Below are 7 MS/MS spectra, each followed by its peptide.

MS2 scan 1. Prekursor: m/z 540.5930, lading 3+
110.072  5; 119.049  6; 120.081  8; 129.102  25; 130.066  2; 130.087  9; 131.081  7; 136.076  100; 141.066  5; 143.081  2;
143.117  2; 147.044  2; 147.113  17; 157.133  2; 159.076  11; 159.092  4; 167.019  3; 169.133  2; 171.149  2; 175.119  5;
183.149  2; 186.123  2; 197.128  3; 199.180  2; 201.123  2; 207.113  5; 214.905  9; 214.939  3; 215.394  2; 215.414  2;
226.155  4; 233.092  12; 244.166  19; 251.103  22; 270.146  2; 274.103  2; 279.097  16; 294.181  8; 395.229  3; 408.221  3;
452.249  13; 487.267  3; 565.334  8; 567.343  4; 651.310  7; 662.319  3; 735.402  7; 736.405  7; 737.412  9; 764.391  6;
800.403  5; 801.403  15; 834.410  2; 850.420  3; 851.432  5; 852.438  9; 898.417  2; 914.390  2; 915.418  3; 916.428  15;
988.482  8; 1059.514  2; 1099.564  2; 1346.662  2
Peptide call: TGDSSLASHINEGGFK (99%)
Molecular formula: C68H106N20O26 | Calculated mass: 1618.7587 Da | Protein match: ABC transporter domain-containing protein (LOC100830659, I1H5U6) | Position in protein: 286-301 | Organism: Brachypodium distachyon
Ions assigned:
110.072  5 imm. H; 119.049  6 ?; 120.081  8 imm. F; 129.102  25 y(1)-H2O; 130.066  2 ?; 130.087  9 y(1)-NH3; 131.081  7 a(2); 136.076  100 ?; 141.066  5 b(2)-H2O; 143.081  2 ?;
143.117  2 ?; 147.044  2 ?; 147.113  17 y(1); 157.133  2 ?; 159.076  11 b(2); 159.092  4 ?; 167.019  3 ?; 169.133  2 ?; 171.149  2 ?; 175.119  5 ?;
183.149  2 ?; 186.123  2 ?; 197.128  3 ?; 199.180  2 ?; 201.123  2 ?; 207.113  5 ?; 214.905  9 ?; 214.939  3 ?; 215.394  2 ?; 215.414  2 ?;
226.155  4 ?; 233.092  12 ?; 244.166  19 ?; 251.103  22 ?; 270.146  2 ?; 274.103  2 b(3); 279.097  16 ?; 294.181  8 y(2); 395.229  3 ?; 408.221  3 y(4);
452.249  13 ?; 487.267  3 ?; 565.334  8 ?; 567.343  4 ?; 651.310  7 y(6); 662.319  3 ?; 735.402  7 ?; 736.405  7 ?; 737.412  9 ?; 764.391  6 y(7);
800.403  5 ?; 801.403  15 ?; 834.410  2 ?; 850.420  3 ?; 851.432  5 ?; 852.438  9 ?; 898.417  2 ?; 914.390  2 ?; 915.418  3 ?; 916.428  15 ?;
988.482  8 y(9); 1059.514  2 y(10); 1099.564  2 ?; 1346.662  2 y(13)

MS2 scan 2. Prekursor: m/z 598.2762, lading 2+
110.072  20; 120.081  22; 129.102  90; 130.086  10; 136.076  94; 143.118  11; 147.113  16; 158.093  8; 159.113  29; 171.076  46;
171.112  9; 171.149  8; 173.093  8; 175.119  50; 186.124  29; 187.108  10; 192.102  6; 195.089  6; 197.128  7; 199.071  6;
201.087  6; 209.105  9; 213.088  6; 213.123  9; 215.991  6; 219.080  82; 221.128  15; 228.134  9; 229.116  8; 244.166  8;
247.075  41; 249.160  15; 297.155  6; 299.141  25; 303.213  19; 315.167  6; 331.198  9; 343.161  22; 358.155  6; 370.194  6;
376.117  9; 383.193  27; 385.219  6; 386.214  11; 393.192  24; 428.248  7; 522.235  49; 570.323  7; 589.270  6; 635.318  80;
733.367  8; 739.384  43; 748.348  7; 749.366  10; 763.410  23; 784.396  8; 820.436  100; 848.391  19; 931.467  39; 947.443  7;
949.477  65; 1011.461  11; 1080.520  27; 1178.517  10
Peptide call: DMEGKIESMR (99%)
Molecular formula: C47H82N14O18S2 | Calculated mass: 1194.5373 Da | Protein match: Alpha-1,4 glucan phosphorylase (LOC100827967, I1HTF8) | Position in protein: 413-422 | Organism: Brachypodium distachyon
Ions assigned:
110.072  20 ?; 120.081  22 ?; 129.102  90 ?; 130.086  10 ?; 136.076  94 ?; 143.118  11 ?; 147.113  16 ?; 158.093  8 y(1)-NH3; 159.113  29 ?; 171.076  46 ?;
171.112  9 ?; 171.149  8 ?; 173.093  8 ?; 175.119  50 y(1); 186.124  29 int GK; 187.108  10 ?; 192.102  6 ?; 195.089  6 ?; 197.128  7 ?; 199.071  6 ?;
201.087  6 ?; 209.105  9 ?; 213.088  6 ?; 213.123  9 ?; 215.991  6 ?; 219.080  82 a(2); 221.128  15 ?; 228.134  9 ?; 229.116  8 ?; 244.166  8 ?;
247.075  41 b(2); 249.160  15 ?; 297.155  6 int EGK-H2O; 299.141  25 ?; 303.213  19 ?; 315.167  6 int EGK; 331.198  9 ?; 343.161  22 ?; 358.155  6 ?; 370.194  6 ?;
376.117  9 b(3); 383.193  27 ?; 385.219  6 ?; 386.214  11 ?; 393.192  24 y(3); 428.248  7 int EGKI; 522.235  49 y(4); 570.323  7 ?; 589.270  6 precursor-H2O^2; 635.318  80 y(5);
733.367  8 ?; 739.384  43 ?; 748.348  7 ?; 749.366  10 ?; 763.410  23 y(6); 784.396  8 ?; 820.436  100 y(7); 848.391  19 ?; 931.467  39 y(8)-H2O; 947.443  7 ?;
949.477  65 y(8); 1011.461  11 ?; 1080.520  27 y(9); 1178.517  10 ?

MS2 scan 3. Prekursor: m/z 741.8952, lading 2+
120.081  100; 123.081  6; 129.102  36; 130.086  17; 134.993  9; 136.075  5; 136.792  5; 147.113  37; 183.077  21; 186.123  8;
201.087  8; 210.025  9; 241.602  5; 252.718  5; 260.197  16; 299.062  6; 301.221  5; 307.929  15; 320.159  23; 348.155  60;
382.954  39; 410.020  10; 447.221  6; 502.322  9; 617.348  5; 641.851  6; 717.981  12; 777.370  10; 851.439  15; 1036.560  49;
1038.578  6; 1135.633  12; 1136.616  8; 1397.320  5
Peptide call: [Acetyl]-SAFVGKYADELIK (99%)
Molecular formula: C69H107N15O21 | Calculated mass: 1481.7766 Da | Protein match: Fructose-bisphosphate aldolase (LOC100832935, I1GXE4) | Position in protein: 2-14 | Organism: Brachypodium distachyon
Ions assigned:
120.081  100 imm. F; 123.081  6 ?; 129.102  36 y(1)-H2O; 130.086  17 y(1)-NH3; 134.993  9 ?; 136.075  5 imm. Y; 136.792  5 ?; 147.113  37 y(1); 183.077  21 b(2)-H2O; 186.123  8 int GK;
201.087  8 b(2); 210.025  9 ?; 241.602  5 ?; 252.718  5 ?; 260.197  16 y(2); 299.062  6 ?; 301.221  5 ?; 307.929  15 ?; 320.159  23 a(3); 348.155  60 b(3);
382.954  39 ?; 410.020  10 ?; 447.221  6 b(4); 502.322  9 y(4); 617.348  5 y(5); 641.851  6 y(11)^2; 717.981  12 ?; 777.370  10 ?; 851.439  15 y(7); 1036.560  49 y(9);
1038.578  6 ?; 1135.633  12 y(10); 1136.616  8 ?; 1397.320  5 ?

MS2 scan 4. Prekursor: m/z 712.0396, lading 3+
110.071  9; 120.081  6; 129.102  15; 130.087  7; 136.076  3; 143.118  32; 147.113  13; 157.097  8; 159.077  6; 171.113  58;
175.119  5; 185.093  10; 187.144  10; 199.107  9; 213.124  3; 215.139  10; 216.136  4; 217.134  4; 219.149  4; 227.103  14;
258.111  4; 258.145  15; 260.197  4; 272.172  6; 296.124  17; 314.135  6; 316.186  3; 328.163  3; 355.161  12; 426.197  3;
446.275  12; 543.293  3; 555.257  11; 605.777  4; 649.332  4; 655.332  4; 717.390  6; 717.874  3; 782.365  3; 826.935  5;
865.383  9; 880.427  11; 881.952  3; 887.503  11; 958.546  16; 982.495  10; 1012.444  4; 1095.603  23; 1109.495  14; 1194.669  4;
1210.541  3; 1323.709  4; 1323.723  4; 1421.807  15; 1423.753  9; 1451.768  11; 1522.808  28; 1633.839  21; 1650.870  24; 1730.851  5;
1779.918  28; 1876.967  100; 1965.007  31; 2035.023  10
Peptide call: VASPEQAQEVHAAVRDWLK (99%)
Molecular formula: C94H148N28O29 | Calculated mass: 2133.0967 Da | Protein match: Triosephosphate isomerase (LOC100829343, I1IS83) | Position in protein: 222-240 | Organism: Brachypodium distachyon
Ions assigned:
110.071  9 imm. H; 120.081  6 ?; 129.102  15 y(1)-H2O; 130.087  7 y(1)-NH3; 136.076  3 ?; 143.118  32 a(2); 147.113  13 y(1); 157.097  8 int SP-CO; 159.077  6 int AS; 171.113  58 b(2);
175.119  5 ?; 185.093  10 int SP; 187.144  10 ?; 199.107  9 int PE-CO; 213.124  3 ?; 215.139  10 ?; 216.136  4 ?; 217.134  4 ?; 219.149  4 ?; 227.103  14 int PE;
258.111  4 ?; 258.145  15 b(3); 260.197  4 y(2); 272.172  6 ?; 296.124  17 int SPE-H2O; 314.135  6 int SPE; 316.186  3 ?; 328.163  3 int QAQ; 355.161  12 int PEQ; 426.197  3 int PEQA;
446.275  12 y(3); 543.293  3 y(4)-H2O; 555.257  11 ?; 605.777  4 ?; 649.332  4 ?; 655.332  4 y(17)^3; 717.390  6 y(12)-H2O^2; 717.874  3 y(12)-NH3^2; 782.365  3 ?; 826.935  5 ?;
865.383  9 ?; 880.427  11 ?; 881.952  3 y(15)-NH3^2; 887.503  11 y(7); 958.546  16 y(8); 982.495  10 y(17)^2; 1012.444  4 ?; 1095.603  23 y(9); 1109.495  14 ?; 1194.669  4 y(10);
1210.541  3 ?; 1323.709  4 ?; 1323.723  4 y(11); 1421.807  15 ?; 1423.753  9 ?; 1451.768  11 y(12); 1522.808  28 y(13); 1633.839  21 y(14)-NH3; 1650.870  24 y(14); 1730.851  5 ?;
1779.918  28 y(15); 1876.967  100 y(16); 1965.007  31 ?; 2035.023  10 y(18)

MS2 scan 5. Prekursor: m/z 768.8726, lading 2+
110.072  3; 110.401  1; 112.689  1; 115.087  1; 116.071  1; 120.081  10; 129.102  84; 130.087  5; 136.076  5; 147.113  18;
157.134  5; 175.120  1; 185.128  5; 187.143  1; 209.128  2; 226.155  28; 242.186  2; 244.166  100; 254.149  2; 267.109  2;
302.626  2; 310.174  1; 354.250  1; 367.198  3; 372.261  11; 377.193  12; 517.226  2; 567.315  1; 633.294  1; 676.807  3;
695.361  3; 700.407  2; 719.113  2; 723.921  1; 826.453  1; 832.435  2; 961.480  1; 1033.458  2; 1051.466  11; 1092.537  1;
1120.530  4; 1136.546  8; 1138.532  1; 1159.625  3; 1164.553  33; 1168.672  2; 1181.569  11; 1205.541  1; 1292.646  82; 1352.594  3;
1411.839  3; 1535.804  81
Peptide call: LAFDEEHQSLGYK (90%)
Molecular formula: C69H101N17O23 | Calculated mass: 1535.7256 Da | Protein match: Subtilisin-like protease (LOC100837181, I1IEK4) | Position in protein: 722-734 | Organism: Brachypodium distachyon
Ions assigned:
110.072  3 imm. H; 110.401  1 ?; 112.689  1 ?; 115.087  1 ?; 116.071  1 ?; 120.081  10 imm. F; 129.102  84 y(1)-H2O; 130.087  5 y(1)-NH3; 136.076  5 imm. Y; 147.113  18 y(1);
157.134  5 a(2); 175.120  1 ?; 185.128  5 b(2); 187.143  1 ?; 209.128  2 ?; 226.155  28 ?; 242.186  2 ?; 244.166  100 ?; 254.149  2 ?; 267.109  2 ?;
302.626  2 ?; 310.174  1 y(2); 354.250  1 ?; 367.198  3 y(3); 372.261  11 ?; 377.193  12 ?; 517.226  2 ?; 567.315  1 y(5); 633.294  1 ?; 676.807  3 y(11)^2;
695.361  3 y(6); 700.407  2 ?; 719.113  2 ?; 723.921  1 ?; 826.453  1 ?; 832.435  2 y(7); 961.480  1 y(8); 1033.458  2 ?; 1051.466  11 ?; 1092.537  1 ?;
1120.530  4 ?; 1136.546  8 ?; 1138.532  1 ?; 1159.625  3 ?; 1164.553  33 ?; 1168.672  2 ?; 1181.569  11 ?; 1205.541  1 y(10); 1292.646  82 ?; 1352.594  3 y(11);
1411.839  3 ?; 1535.804  81 ?

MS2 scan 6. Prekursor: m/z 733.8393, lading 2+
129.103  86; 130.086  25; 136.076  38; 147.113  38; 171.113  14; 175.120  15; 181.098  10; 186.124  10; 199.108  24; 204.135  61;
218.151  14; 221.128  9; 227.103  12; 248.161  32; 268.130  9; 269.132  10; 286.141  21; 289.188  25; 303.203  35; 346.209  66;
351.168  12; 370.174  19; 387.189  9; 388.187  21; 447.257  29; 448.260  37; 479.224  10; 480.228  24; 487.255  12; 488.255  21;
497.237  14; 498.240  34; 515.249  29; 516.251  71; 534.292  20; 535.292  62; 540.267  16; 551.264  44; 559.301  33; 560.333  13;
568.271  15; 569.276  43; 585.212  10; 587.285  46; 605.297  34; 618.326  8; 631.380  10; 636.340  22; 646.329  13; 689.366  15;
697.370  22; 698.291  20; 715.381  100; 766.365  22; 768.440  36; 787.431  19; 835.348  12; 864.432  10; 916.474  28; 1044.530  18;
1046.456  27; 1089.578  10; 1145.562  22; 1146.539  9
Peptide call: SSM[Oxidation]TQEDLAELAR (90%)
Molecular formula: C58H99N17O25S | Calculated mass: 1465.6719 Da | Protein match: Peptidase M16C associated domain-containing protein (LOC100836872, I1IEX5) | Position in protein: 592-604 | Organism: Brachypodium distachyon
Ions assigned:
129.103  86 ?; 130.086  25 ?; 136.076  38 ?; 147.113  38 ?; 171.113  14 ?; 175.120  15 y(1); 181.098  10 ?; 186.124  10 ?; 199.108  24 ?; 204.135  61 ?;
218.151  14 ?; 221.128  9 ?; 227.103  12 ?; 248.161  32 ?; 268.130  9 ?; 269.132  10 ?; 286.141  21 ?; 289.188  25 ?; 303.203  35 ?; 346.209  66 ?;
351.168  12 ?; 370.174  19 ?; 387.189  9 ?; 388.187  21 ?; 447.257  29 ?; 448.260  37 ?; 479.224  10 ?; 480.228  24 ?; 487.255  12 ?; 488.255  21 ?;
497.237  14 ?; 498.240  34 ?; 515.249  29 ?; 516.251  71 ?; 534.292  20 ?; 535.292  62 ?; 540.267  16 ?; 551.264  44 ?; 559.301  33 ?; 560.333  13 ?;
568.271  15 ?; 569.276  43 ?; 585.212  10 ?; 587.285  46 ?; 605.297  34 ?; 618.326  8 ?; 631.380  10 ?; 636.340  22 ?; 646.329  13 ?; 689.366  15 ?;
697.370  22 ?; 698.291  20 ?; 715.381  100 ?; 766.365  22 ?; 768.440  36 ?; 787.431  19 y(7); 835.348  12 ?; 864.432  10 ?; 916.474  28 y(8); 1044.530  18 y(9);
1046.456  27 ?; 1089.578  10 ?; 1145.562  22 ?; 1146.539  9 ?

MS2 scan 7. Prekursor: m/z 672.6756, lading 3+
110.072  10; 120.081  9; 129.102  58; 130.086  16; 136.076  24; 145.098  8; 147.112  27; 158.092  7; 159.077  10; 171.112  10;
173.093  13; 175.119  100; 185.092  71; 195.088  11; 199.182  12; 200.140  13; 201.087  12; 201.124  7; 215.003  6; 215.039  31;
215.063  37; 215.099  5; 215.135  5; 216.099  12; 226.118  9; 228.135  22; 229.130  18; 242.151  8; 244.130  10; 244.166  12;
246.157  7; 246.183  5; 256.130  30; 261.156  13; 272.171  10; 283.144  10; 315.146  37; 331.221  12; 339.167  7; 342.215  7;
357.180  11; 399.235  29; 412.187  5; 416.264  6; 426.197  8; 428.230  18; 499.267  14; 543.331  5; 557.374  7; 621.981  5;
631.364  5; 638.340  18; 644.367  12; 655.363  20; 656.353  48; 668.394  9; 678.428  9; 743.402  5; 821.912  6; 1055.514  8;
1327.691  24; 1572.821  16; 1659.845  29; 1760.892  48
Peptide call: [Acetyl]-AAATSSSAVAASTPQGVADRR (90%)
Molecular formula: C81H138N28O32 | Calculated mass: 2015.0032 Da | Protein match: Prefoldin subunit 3 (LOC100843110, I1IHG5) | Position in protein: 2-22 | Organism: Brachypodium distachyon
Ions assigned:
110.072  10 ?; 120.081  9 ?; 129.102  58 ?; 130.086  16 ?; 136.076  24 ?; 145.098  8 int AT-CO; 147.112  27 ?; 158.092  7 y(1)-NH3; 159.077  10 int SA; 171.112  10 int AV;
173.093  13 int AT; 175.119  100 y(1); 185.092  71 b(2); 195.088  11 ?; 199.182  12 ?; 200.140  13 ?; 201.087  12 ?; 201.124  7 ?; 215.003  6 ?; 215.039  31 ?;
215.063  37 ?; 215.099  5 ?; 215.135  5 ?; 216.099  12 ?; 226.118  9 int PQ; 228.135  22 a(3); 229.130  18 ?; 242.151  8 int AVA; 244.130  10 int AAT; 244.166  12 ?;
246.157  7 ?; 246.183  5 ?; 256.130  30 b(3); 261.156  13 ?; 272.171  10 ?; 283.144  10 ?; 315.146  37 ?; 331.221  12 y(2); 339.167  7 b(4)-H2O; 342.215  7 ?;
357.180  11 b(4); 399.235  29 ?; 412.187  5 ?; 416.264  6 ?; 426.197  8 b(5)-H2O; 428.230  18 ?; 499.267  14 ?; 543.331  5 ?; 557.374  7 ?; 621.981  5 ?;
631.364  5 ?; 638.340  18 ?; 644.367  12 ?; 655.363  20 y(6)-H2O; 656.353  48 y(6)-NH3; 668.394  9 ?; 678.428  9 ?; 743.402  5 y(15)^2; 821.912  6 y(17)-NH3^2; 1055.514  8 ?;
1327.691  24 ?; 1572.821  16 y(16); 1659.845  29 y(17); 1760.892  48 y(18)

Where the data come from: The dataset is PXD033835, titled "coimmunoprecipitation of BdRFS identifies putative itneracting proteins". The material is from Brachypodium distachyon. The study looks for proteins that interact with the Brachypodium distachyon Regulator of Stress and Flowering protein (BdRFS) in healthy leaf tissue. An N-terminally His-SUMO-tagged BdRFS, truncated by its first 45 residues to make it soluble, was used as bait for co-immunoprecipitation, and the eluted proteins were identified by LC-MS/MS. Proteolysis: trypsin. MS instrument: Q Exactive HF. Charge deconvolution was applied to those fragments whose charge was readable.